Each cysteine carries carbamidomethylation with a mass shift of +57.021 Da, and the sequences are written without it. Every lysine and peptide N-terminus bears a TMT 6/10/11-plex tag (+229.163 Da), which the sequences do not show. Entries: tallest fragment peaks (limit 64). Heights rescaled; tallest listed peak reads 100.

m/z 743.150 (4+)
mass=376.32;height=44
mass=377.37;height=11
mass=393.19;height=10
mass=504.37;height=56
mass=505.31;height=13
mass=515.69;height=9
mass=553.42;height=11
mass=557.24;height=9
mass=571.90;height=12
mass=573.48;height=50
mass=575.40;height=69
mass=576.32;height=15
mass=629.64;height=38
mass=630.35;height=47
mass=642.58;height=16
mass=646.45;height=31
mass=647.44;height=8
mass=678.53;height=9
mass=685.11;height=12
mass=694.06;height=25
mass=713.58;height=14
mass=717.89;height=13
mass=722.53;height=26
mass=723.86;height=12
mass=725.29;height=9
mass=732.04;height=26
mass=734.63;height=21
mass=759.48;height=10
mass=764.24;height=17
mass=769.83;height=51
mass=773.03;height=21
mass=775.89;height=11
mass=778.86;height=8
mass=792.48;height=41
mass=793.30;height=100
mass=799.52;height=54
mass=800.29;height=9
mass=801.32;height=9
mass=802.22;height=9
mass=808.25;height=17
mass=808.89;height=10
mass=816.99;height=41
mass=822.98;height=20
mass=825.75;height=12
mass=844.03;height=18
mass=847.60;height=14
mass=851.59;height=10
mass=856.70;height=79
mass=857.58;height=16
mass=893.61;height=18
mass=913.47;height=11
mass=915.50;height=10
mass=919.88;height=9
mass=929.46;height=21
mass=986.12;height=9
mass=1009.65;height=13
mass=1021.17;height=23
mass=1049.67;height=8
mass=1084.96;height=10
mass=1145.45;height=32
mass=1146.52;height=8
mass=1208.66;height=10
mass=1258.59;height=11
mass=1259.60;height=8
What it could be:
1) YCTFNDDIQGTAAVALAGLLAAQK: 99%
Mods: only the fixed ones | Chemical formula: C126[13C]8H215N31[15N]2O40S | Cleavages seen: 18 of 23 | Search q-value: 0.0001
Fragment ions: y16 2+ 856.70, y3 575.40, y2 504.37, b12-H2O 2+ 799.52, b7 2+ 573.48, y1 376.32, y15 2+ 792.48, b7 1145.45, y4 646.45, b17 2+ 1021.17, b13 2+ 844.03, b14 2+ 893.61, y14 2+ 764.24, y11 2+ 642.58, y3 isotope 576.32, y13 2+ 713.58, y2 isotope 505.31, b2 553.42, b8 1258.59, y1 isotope 377.37, b5 915.50, b1 393.19, y5 759.48, b4 801.32, b7 isotope 1146.52, b18 2+ 1049.67, b8 isotope 1259.60, y4 isotope 647.44

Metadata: The biological material was derived from Homo sapiens. Experimental condition: fraction: 5. The digesting enzyme was trypsin. The peptide ions were fragmented by CID; the mass spectrometer was Orbitrap Fusion Lumos. MS2 resolution: low (0.5 m/z tolerance).